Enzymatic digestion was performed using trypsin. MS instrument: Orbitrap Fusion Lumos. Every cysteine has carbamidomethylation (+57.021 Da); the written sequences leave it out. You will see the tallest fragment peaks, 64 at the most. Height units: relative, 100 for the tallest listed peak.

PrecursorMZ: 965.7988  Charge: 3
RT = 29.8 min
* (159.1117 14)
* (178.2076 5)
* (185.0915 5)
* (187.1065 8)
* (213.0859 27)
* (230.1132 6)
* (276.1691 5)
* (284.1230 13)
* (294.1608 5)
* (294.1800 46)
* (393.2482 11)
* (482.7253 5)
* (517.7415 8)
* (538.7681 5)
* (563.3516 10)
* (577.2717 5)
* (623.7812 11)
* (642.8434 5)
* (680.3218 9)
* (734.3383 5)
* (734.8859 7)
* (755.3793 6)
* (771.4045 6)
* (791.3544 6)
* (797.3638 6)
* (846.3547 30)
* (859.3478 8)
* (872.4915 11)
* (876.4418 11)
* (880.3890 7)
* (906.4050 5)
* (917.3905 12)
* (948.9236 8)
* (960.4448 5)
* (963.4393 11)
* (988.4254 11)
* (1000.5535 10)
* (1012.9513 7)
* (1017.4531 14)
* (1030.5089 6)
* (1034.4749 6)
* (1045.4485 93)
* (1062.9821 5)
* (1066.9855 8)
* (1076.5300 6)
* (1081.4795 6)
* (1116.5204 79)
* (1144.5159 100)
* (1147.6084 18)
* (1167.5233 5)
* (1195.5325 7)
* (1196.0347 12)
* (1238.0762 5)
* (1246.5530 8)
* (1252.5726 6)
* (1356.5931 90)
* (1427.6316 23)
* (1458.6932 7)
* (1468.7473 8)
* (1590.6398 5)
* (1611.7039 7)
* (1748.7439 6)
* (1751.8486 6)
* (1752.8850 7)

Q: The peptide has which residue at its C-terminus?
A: Residue: lysine (K).

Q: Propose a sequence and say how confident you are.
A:
#1 SVSGDREDAAGVPDAPSHFQHTAGLVFK, probability 99%

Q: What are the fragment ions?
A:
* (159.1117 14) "a2"
* (178.2076 5) "unassigned"
* (185.0915 5) "int PS"
* (187.1065 8) "b2"
* (213.0859 27) "int PD"
* (230.1132 6) "int TAG"
* (276.1691 5) "y2-H2O"
* (284.1230 13) "int PDA"
* (294.1608 5) "unassigned"
* (294.1800 46) "y2"
* (393.2482 11) "y3"
* (482.7253 5) "unassigned"
* (517.7415 8) "unassigned"
* (538.7681 5) "unassigned"
* (563.3516 10) "y5"
* (577.2717 5) "unassigned"
* (623.7812 11) "unassigned"
* (642.8434 5) "y11++"
* (680.3218 9) "unassigned"
* (734.3383 5) "unassigned"
* (734.8859 7) "y13++"
* (755.3793 6) "unassigned"
* (771.4045 6) "unassigned"
* (791.3544 6) "unassigned"
* (797.3638 6) "b17-H2O++"
* (846.3547 30) "b8"
* (859.3478 8) "unassigned"
* (872.4915 11) "y8"
* (876.4418 11) "y16++"
* (880.3890 7) "unassigned"
* (906.4050 5) "unassigned"
* (917.3905 12) "b9"
* (948.9236 8) "unassigned"
* (960.4448 5) "unassigned"
* (963.4393 11) "unassigned"
* (988.4254 11) "b10"
* (1000.5535 10) "y9"
* (1012.9513 7) "unassigned"
* (1017.4531 14) "a11"
* (1030.5089 6) "unassigned"
* (1034.4749 6) "unassigned"
* (1045.4485 93) "b11"
* (1062.9821 5) "unassigned"
* (1066.9855 8) "unassigned"
* (1076.5300 6) "unassigned"
* (1081.4795 6) "unassigned"
* (1116.5204 79) "a12"
* (1144.5159 100) "b12"
* (1147.6084 18) "y10"
* (1167.5233 5) "unassigned"
* (1195.5325 7) "b24++"
* (1196.0347 12) "b24++ 13C"
* (1238.0762 5) "unassigned"
* (1246.5530 8) "unassigned"
* (1252.5726 6) "unassigned"
* (1356.5931 90) "b14"
* (1427.6316 23) "b15"
* (1458.6932 7) "unassigned"
* (1468.7473 8) "y13"
* (1590.6398 5) "unassigned"
* (1611.7039 7) "b17"
* (1748.7439 6) "unassigned"
* (1751.8486 6) "unassigned"
* (1752.8850 7) "unassigned"

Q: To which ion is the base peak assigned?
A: m/z 1144.5159 = b12; the first 12 residues (SVSGDREDAAGV), charge 1+.